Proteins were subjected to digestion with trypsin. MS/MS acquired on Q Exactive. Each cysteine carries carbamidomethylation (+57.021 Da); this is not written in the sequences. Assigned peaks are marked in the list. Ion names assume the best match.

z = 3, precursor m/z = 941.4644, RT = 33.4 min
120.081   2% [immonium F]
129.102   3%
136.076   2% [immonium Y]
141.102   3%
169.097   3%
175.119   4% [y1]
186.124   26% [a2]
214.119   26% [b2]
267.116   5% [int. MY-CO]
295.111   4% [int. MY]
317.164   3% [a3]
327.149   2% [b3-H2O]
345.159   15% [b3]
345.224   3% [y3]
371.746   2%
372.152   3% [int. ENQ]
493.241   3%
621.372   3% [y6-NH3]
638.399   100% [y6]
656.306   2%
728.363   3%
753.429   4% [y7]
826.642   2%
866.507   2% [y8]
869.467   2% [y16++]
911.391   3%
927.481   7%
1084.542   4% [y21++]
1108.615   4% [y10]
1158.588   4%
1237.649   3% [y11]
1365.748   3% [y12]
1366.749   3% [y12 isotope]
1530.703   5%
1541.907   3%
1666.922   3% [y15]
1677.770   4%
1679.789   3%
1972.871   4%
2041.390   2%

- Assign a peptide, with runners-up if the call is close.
  NVMYFGGNSDASTIKENQIDPPVVAR
P(correct): 99%

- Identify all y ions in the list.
  y1, y3, y6, y7, y8, y10, y11, y12, y15, y16 and y21.

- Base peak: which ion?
  Peak at m/z 638.399, assigned y6: the last 6 residues (PPVVAR), charge 1+.